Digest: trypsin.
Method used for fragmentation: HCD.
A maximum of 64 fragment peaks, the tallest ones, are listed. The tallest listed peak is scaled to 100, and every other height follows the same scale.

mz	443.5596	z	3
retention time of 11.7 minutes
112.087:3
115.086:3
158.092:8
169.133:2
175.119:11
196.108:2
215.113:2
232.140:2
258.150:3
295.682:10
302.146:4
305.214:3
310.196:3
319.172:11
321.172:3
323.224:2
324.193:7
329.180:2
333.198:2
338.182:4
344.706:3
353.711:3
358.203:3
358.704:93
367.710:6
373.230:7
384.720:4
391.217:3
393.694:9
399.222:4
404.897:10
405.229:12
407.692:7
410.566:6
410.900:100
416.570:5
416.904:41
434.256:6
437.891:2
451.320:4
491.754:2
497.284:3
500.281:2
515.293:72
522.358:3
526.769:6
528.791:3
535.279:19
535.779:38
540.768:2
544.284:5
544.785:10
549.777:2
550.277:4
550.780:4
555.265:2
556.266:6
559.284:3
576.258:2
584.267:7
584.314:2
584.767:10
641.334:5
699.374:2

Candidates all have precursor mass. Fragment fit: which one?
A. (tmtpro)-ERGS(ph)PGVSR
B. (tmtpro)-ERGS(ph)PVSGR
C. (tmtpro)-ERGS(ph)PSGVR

Answer: B, (tmtpro)-ERGS(ph)PVSGR. Matched b and y ions per candidate: 7 for A, 9 for B and 7 for C.

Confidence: 99%
Peak annotations: Imm-R-NH3 112.087, y1-NH3 158.092, y1 175.119, y2-NH3 215.113, y2 232.140, y5(2+) 258.150, b2(2+) 295.682, y3-NH3 302.146, tag ion 305.214, y3 319.172, y7-H3PO4(2+) 321.172, b3(2+) 324.193, b4-H3PO4(2+) 358.704, y8-H3PO4(2+) 399.222, b4(2+) 407.692, p-H3PO4(3+) 410.900, b1 434.256, y5-H2O 497.284, b7-H3PO4(2+) 500.281, y5 515.293, b8-H3PO4(2+) 528.791, y6-H3PO4 584.314, y7-H3PO4 641.334